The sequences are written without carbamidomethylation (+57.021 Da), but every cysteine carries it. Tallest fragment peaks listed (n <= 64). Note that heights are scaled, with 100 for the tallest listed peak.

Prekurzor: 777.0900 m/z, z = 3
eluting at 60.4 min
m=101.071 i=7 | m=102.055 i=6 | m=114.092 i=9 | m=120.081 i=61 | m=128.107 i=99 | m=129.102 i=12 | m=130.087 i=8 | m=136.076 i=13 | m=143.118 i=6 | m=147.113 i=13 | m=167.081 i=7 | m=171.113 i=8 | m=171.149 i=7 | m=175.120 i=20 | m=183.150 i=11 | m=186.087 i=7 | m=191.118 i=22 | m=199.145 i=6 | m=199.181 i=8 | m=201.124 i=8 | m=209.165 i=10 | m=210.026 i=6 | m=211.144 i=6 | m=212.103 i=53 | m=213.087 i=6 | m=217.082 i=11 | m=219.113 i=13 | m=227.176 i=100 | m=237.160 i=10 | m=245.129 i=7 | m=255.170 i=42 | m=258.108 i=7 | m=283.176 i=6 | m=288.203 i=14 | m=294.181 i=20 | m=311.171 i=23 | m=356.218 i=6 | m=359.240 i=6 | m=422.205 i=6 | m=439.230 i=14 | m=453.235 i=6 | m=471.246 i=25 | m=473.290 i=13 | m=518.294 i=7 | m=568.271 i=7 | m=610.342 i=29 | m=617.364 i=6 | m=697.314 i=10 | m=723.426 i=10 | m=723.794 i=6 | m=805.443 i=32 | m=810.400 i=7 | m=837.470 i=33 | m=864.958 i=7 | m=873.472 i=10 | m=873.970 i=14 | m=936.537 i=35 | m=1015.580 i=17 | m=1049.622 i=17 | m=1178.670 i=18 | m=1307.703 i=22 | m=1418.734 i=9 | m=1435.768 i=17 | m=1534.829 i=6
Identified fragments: 175.120 -> y1, 288.203 -> y2, 359.240 -> y3, 610.342 -> y5, 723.426 -> y6, 837.470 -> y7, 936.537 -> y8, 1049.622 -> y9, 1178.670 -> y10, 1307.703 -> y11, 1435.768 -> y12, 1534.829 -> y13, 873.472 -> y15 2+, 255.170 -> b2, 356.218 -> b3, 471.246 -> b4, 1418.734 -> y12-NH3, 864.958 -> y15-NH3 2+, 237.160 -> b2-H2O, 453.235 -> b4-H2O, 128.107 -> a1, 227.176 -> a2, 183.150 -> int LP-CO, 186.087 -> int NA, 201.124 -> int VT, 211.144 -> int LP, 212.103 -> int PN, 217.082 -> int TD, 258.108 -> int QE, 311.171 -> int PNV, 439.230 -> int PNVQ, 568.271 -> int PNVQE, 697.314 -> int PNVQEE, 101.071 -> imm(Q), 102.055 -> imm(E), 873.970 -> y15 2+ 13C
Proposed peptide: (ac)-LVTDLPNVQEEIVNIHNALR
Estimated probability: 0.99
Lower-ranked matches: none close
Mods: acetylation on the N-terminus
Elemental formula: C102H169N29O33
Precursor error: +1.9 ppm
Backbone bonds with an ion: 16 of 19
Source protein: Cysteine-rich secretory protein 1 (CRISP1, P54107)
Residues: 33-52
Organism: Homo sapiens
Measured neutral mass: 2328.248 Da
Order not shown by the fragments: L1-V2, P6-N7, H16-N17

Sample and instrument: The sample material stems from Homo sapiens. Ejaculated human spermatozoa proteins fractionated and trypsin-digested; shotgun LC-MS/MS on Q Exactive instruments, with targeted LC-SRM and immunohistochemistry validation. Experimental condition: material: ejaculated spermatozoa. Proteins were digested with trypsin. The method of fragmentation was HCD.